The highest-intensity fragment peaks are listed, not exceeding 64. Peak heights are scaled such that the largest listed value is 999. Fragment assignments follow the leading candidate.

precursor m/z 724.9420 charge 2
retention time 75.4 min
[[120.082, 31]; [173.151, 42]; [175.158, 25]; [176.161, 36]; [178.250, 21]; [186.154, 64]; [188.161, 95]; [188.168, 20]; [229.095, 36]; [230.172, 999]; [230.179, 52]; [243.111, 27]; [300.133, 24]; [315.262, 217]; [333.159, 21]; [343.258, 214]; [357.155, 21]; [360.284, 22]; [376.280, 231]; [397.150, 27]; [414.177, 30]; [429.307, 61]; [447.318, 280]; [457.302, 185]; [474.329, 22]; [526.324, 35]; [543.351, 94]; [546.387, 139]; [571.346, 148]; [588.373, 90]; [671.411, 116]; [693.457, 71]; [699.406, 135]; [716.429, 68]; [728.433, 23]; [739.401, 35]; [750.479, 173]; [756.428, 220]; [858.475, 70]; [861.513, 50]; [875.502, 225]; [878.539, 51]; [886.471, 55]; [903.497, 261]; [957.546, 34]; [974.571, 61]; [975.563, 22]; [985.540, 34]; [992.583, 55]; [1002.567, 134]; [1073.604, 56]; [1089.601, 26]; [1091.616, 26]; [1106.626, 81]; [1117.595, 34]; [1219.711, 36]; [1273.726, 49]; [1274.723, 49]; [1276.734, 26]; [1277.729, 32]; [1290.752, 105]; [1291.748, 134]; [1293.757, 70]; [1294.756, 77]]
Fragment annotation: [(376.28, "y1"), (447.32, "y2"), (546.39, "y3"), (693.46, "y4"), (750.48, "y5"), (878.54, "y6"), (992.58, "y7"), (1106.63, "y8"), (343.26, "b1"), (457.30, "b2"), (571.35, "b3"), (699.41, "b4"), (756.43, "b5"), (903.50, "b6"), (1002.57, "b7"), (1073.60, "b8"), (861.51, "y6-NH3"), (975.56, "y7-NH3"), (1089.60, "y8-NH3"), (739.40, "b5-NH3"), (886.47, "b6-NH3"), (985.54, "b7-NH3"), (315.26, "a1"), (429.31, "a2"), (543.35, "a3"), (671.41, "a4"), (728.43, "a5"), (875.50, "a6"), (974.57, "a7"), (716.43, "parent-NH3(2+)"), (229.10, "internal-NN"), (243.11, "internal-NQ"), (300.13, "internal-NQG"), (333.16, "internal-QGF"), (357.16, "internal-NNQ"), (414.18, "internal-NNQG"), (120.08, "F immonium"), (230.17, "intact tag")]
Peptide call: [TMT6plex]-LNNQGFVAK[TMT6plex], high
Elemental formula: C60[13C]8H111N15[15N]2O17 | Monoisotopic mass: 1447.8553 Da | Share of listed intensity explained: 78% | Bond coverage: 8 of 8 | Source protein: Valine--tRNA ligase (valS, B8FVG4) | Position in protein: 840-848 | Species: Desulfitobacterium hafniense | Measured neutral mass: 1447.869 Da

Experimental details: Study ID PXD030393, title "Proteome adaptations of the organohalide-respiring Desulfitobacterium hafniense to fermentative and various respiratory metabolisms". In terms of species, the sample is from Desulfitobacterium hafniense DCB-2. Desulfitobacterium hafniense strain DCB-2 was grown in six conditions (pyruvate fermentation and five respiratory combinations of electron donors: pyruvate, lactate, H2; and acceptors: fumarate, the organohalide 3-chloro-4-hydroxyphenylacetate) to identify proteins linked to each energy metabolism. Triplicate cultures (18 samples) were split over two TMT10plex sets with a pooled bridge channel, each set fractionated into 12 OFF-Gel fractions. Conditions of this sample: strain: DCB-2; material: cells; extract: OFF-Gel peptide fraction; fraction: 12. The protease here was trypsin. Fragmentation was carried out by HCD, with Orbitrap Fusion Lumos as the instrument.